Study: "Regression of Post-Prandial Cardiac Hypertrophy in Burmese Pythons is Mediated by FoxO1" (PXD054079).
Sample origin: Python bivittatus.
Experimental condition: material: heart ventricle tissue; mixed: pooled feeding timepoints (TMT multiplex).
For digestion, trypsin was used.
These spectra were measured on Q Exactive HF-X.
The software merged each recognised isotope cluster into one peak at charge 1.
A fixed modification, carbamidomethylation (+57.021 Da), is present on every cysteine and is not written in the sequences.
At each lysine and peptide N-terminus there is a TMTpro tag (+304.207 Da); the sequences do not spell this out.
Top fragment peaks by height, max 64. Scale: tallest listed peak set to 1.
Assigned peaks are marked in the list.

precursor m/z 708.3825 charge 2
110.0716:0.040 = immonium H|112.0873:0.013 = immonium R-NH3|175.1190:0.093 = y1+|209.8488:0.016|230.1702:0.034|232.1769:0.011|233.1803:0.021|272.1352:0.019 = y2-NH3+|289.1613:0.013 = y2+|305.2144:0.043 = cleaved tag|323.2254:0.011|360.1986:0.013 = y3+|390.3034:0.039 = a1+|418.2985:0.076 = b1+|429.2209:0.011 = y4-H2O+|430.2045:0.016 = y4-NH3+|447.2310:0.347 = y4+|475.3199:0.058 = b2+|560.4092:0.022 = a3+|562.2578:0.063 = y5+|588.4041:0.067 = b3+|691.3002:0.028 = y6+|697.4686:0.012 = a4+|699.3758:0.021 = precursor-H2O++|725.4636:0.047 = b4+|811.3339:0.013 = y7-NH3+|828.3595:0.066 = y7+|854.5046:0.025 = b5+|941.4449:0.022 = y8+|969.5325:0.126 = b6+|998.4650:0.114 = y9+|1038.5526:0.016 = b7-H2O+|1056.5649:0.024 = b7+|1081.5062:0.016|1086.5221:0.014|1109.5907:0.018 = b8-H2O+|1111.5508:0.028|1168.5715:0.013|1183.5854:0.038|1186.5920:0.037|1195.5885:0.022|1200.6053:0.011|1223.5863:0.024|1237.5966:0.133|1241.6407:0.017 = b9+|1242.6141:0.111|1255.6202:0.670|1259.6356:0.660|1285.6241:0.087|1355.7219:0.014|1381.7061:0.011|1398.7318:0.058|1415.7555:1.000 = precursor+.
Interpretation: LGIHEDSANR
P(correct): 99%
Modifications: only the fixed ones; Chemical formula: C53[13C]7H99N17[15N]2O20; Monoisotopic mass: 1414.7489 Da; Error: +1.1 ppm; Share of listed intensity explained: 55%; Cleavages seen: 9 of 9; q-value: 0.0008; From protein: Heat shock protein HSP 90-beta (HSP90AB1, A0A9F2QX30); Position in protein: 444-453; Taxon: Python bivittatus; Stretches of unproven order: none